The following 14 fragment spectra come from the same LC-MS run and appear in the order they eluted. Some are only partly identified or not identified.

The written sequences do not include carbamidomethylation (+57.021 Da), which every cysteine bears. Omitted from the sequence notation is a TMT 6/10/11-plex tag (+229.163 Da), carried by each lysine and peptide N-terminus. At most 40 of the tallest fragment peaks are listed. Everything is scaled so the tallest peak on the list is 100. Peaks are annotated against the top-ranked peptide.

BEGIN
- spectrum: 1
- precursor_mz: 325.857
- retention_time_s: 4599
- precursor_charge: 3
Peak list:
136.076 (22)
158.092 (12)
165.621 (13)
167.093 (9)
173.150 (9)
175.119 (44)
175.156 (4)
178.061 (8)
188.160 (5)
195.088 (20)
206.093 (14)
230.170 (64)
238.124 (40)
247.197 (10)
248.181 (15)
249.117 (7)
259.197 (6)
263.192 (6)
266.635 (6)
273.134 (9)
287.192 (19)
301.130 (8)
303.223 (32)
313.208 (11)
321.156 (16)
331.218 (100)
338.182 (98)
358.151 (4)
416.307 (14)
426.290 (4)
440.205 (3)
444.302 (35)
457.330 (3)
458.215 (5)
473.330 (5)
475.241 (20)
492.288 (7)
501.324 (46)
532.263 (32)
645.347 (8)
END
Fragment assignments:
b1 331.22
cleaved tag 230.17
y1 175.12
a1 303.22
y1-NH3 158.09
y2-H2O 313.21
b5 645.35
Possible identities:
1. TEGGARR: 30%
2. other: 70%

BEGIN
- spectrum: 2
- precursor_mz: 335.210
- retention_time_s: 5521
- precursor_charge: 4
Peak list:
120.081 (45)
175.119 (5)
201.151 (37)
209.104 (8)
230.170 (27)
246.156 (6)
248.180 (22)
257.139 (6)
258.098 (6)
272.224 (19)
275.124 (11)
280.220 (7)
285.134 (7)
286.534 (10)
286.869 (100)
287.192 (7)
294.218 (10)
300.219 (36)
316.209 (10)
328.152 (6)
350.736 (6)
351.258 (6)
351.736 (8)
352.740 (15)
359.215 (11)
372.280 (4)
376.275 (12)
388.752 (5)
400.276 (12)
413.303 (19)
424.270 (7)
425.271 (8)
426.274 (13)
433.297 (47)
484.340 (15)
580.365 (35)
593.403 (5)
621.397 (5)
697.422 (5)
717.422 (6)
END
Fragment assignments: no assignments
Possible identities: not identified

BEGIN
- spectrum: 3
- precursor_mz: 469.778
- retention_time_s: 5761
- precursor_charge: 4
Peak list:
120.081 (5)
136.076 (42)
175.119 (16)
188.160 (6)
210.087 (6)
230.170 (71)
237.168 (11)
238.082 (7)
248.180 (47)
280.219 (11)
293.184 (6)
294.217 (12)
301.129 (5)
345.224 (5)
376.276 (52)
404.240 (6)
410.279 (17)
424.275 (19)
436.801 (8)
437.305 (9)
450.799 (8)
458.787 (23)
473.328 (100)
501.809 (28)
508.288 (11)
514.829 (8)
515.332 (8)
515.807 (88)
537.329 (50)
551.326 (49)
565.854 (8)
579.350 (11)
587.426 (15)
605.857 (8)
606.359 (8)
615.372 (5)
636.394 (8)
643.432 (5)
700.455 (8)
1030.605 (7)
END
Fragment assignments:
y2 473.33
cleaved tag 230.17
y1 376.28
b1 587.43
b1^2 294.22
y2^2 237.17
y4 700.46
Possible identities:
1. KGDSCLGINPK: 70%
2. other: 30%

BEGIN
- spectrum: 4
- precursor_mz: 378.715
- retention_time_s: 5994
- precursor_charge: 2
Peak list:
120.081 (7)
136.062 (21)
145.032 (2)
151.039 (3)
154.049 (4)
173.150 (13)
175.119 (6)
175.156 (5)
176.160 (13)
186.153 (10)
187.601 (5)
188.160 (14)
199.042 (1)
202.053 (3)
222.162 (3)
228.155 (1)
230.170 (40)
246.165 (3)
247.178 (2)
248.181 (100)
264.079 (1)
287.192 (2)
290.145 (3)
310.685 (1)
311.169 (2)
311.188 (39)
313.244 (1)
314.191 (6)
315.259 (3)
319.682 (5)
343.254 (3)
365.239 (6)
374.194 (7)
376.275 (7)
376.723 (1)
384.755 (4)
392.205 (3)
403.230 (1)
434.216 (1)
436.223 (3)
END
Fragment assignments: no assignments
Possible identities: unidentified

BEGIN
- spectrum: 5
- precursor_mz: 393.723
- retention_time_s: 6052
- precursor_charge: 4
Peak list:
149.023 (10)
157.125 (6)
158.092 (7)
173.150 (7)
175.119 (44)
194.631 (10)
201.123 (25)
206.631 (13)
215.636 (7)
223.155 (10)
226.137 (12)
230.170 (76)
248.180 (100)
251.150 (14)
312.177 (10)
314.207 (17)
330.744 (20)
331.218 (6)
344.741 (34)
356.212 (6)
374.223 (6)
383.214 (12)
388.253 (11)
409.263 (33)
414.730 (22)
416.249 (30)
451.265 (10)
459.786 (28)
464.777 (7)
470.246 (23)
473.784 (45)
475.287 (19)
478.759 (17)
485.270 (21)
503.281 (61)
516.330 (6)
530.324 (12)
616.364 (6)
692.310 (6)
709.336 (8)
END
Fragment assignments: no assignments
Possible identities: not identified

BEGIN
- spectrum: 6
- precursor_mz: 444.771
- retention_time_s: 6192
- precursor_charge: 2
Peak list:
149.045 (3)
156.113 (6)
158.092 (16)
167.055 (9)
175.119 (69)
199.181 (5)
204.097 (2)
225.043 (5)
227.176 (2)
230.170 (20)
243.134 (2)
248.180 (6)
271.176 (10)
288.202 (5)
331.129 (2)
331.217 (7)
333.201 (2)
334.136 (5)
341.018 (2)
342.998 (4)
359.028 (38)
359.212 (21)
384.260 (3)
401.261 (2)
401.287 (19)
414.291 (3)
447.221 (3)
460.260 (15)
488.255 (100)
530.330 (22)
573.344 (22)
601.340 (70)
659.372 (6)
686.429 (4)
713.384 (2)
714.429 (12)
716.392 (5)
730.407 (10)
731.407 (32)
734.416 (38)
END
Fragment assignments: no assignments
Possible identities: unassigned

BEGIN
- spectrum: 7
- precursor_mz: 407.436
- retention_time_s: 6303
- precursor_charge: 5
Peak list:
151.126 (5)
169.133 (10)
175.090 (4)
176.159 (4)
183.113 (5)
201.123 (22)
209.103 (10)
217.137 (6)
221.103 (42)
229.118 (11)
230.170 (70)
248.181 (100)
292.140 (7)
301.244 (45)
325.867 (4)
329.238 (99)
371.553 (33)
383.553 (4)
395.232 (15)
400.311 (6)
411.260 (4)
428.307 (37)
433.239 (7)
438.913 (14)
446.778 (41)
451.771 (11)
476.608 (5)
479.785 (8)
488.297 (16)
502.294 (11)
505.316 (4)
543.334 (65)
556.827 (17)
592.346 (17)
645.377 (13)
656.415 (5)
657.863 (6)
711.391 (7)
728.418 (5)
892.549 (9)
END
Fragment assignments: no assignments
Possible identities: unidentified

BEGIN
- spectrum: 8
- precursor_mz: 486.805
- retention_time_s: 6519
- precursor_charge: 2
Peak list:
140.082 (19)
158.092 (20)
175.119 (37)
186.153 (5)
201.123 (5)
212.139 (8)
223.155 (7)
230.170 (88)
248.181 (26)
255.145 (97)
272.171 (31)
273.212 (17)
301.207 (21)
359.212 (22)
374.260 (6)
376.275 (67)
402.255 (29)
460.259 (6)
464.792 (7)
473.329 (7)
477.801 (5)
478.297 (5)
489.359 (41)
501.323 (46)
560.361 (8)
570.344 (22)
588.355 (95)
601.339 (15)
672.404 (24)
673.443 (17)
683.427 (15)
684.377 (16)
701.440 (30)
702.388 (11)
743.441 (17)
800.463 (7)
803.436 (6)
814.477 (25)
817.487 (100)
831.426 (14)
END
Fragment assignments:
y2-NH3 255.15
b4 588.36
cleaved tag 230.17
y1 175.12
y2 272.17
b5 701.44
b2 402.26
y6 672.40
b4-H2O 570.34
b1 301.21
y1-NH3 158.09
a1 273.21
a5 673.44
b5-H2O 683.43
a4 560.36
a2 374.26
parent-H2O^2 477.80
parent-NH3^2 478.30
Possible identities:
1. ATSVLPR: 55%
2. ATVSLPR: 15%
3. other: 30%

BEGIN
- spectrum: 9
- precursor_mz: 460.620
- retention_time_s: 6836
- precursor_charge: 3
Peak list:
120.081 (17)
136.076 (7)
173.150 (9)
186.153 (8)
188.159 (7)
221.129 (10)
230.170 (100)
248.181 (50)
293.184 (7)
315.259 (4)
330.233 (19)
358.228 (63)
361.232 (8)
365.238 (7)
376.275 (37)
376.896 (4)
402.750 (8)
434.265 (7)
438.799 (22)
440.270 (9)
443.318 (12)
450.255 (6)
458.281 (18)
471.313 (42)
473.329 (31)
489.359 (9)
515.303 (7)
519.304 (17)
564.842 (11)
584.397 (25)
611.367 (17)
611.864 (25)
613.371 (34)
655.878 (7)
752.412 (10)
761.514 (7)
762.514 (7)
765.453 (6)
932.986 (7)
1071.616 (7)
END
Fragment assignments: no assignments
Possible identities: no peptide assigned

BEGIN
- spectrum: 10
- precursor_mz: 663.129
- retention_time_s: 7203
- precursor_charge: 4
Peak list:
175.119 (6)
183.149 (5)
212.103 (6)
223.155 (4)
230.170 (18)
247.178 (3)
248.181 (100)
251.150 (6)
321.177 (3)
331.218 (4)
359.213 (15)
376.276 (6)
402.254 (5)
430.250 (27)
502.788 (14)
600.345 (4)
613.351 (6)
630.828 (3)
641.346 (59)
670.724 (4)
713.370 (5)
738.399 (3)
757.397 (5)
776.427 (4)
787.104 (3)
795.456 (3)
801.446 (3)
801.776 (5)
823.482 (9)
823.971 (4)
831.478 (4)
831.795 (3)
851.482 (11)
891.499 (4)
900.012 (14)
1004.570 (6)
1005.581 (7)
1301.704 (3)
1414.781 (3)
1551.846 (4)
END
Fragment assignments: no assignments
Possible identities: none found

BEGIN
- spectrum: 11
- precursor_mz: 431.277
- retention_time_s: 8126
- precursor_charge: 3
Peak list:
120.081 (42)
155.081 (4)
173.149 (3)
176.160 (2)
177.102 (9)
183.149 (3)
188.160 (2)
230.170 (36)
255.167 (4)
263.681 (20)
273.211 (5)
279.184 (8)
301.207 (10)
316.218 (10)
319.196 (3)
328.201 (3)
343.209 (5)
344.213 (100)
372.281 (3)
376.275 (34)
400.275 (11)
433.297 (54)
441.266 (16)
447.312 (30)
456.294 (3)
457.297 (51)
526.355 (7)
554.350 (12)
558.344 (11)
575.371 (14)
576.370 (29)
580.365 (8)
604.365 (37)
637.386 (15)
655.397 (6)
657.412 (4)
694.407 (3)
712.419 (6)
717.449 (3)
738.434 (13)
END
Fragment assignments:
b3 457.30
imm F 120.08
b4 604.37
cleaved tag 230.17
y1 376.28
y2 447.31
a4 576.37
y3 575.37
y3-NH3 558.34
b2 400.28
b1 301.21
a1 273.21
a2 372.28
b5 717.45
Possible identities:
1. AVGFIQAK: 95%
Share of listed intensity explained: 49%
Backbone bonds with an ion: 7 of 7
Likely interfering peptide: NPITGFGK, charge 3, m/z 431.26; its peaks: y2 433.30, b2 441.27, b3 554.35, y3 580.37, y4 637.39, b4 655.40, b5 712.42, y5 738.43

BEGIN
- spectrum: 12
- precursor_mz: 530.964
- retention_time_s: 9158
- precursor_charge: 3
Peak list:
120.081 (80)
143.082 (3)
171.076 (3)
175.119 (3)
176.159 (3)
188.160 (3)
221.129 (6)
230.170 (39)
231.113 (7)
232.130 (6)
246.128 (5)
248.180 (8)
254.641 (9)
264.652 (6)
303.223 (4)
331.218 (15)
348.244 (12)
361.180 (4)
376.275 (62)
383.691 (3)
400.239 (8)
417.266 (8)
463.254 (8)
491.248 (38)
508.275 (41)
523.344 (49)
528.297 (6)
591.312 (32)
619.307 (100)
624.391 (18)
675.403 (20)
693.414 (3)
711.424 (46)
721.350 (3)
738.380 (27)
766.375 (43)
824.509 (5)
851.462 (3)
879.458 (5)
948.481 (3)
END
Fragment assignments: no assignments
Possible identities: no confident match

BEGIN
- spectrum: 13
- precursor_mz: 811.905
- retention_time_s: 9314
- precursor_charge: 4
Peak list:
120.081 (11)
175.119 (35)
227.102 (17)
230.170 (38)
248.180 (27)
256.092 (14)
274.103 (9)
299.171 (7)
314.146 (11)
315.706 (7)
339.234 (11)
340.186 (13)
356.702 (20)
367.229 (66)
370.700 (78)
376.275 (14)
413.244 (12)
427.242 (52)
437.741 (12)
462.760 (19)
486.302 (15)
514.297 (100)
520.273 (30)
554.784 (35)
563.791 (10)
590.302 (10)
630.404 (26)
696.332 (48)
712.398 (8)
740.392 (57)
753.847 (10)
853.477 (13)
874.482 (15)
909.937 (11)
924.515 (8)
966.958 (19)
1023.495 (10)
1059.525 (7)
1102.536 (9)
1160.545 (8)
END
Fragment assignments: no assignments
Possible identities: unidentified

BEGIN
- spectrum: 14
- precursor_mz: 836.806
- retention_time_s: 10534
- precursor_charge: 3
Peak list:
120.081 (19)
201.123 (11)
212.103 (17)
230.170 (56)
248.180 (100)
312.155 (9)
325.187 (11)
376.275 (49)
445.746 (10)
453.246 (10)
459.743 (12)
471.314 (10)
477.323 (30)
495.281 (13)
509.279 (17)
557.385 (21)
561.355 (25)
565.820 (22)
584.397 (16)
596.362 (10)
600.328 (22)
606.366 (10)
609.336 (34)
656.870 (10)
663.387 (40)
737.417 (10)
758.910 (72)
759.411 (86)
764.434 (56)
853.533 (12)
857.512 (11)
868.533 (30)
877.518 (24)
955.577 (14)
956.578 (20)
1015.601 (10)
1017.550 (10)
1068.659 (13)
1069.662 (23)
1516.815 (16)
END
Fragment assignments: no assignments
Possible identities: no reliable match

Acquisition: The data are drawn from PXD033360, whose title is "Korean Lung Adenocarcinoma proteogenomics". The specimen is from Homo sapiens. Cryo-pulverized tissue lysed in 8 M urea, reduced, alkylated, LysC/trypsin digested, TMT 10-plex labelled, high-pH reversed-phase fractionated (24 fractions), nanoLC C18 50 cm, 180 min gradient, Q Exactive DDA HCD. The sample: material: lung tissue; clinical group: never-smoker lung adenocarcinoma without EGFR or ALK alteration; extract: tryptic peptides, high-pH reversed-phase fraction, global proteome; fraction: 23. Peptides were produced with trypsin as the protease. Instrument: Q Exactive; fragmentation: HCD.